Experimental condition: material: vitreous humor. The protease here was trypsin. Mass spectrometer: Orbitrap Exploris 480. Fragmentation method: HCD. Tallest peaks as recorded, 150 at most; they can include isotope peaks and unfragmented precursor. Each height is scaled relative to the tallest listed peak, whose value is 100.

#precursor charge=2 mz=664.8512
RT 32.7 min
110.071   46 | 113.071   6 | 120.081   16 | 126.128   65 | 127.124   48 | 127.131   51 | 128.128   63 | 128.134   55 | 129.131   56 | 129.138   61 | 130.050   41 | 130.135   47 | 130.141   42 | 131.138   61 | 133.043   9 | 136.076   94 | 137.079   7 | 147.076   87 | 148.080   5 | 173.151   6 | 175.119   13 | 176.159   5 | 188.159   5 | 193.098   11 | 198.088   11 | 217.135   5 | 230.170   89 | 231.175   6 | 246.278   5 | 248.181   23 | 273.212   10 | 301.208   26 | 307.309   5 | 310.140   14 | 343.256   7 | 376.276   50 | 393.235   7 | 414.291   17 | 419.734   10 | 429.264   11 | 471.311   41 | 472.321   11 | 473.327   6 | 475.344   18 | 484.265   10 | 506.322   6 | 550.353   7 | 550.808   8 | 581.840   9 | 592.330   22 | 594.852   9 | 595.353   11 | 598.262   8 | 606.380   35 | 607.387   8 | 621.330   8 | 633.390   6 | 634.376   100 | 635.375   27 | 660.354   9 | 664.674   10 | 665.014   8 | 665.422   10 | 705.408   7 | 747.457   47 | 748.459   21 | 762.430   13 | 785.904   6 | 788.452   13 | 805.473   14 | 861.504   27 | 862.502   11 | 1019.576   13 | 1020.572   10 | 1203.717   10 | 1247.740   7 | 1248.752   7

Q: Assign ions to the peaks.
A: 126.128: tag reporter, 127.124: tag reporter, 127.131: tag reporter, 128.128: tag reporter, 128.134: tag reporter, 129.131: tag reporter, 129.138: tag reporter, 130.135: tag reporter, 130.141: tag reporter, 131.138: tag reporter, 136.076: Y immonium, 137.079: Y immonium 13C, 147.076: y1, 148.080: y1 13C, 230.170: whole tag, 231.175: whole tag 13C, 273.212: a1, 301.208: b1, 310.140: y2, 414.291: b2, 471.311: b3, 606.380: a4, 607.387: a4 13C, 634.376: b4, 635.375: b4 13C, 747.457: b5, 748.459: b5 13C, 861.504: b6, 862.502: b6 13C, 1019.576: b8, 1020.572: b8 13C

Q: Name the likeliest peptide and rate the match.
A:
* (+229.16)-AIGYLNTGYQ 90%

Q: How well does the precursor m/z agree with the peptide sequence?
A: Calculated m/z 664.8560 implies an error of -7.3 ppm.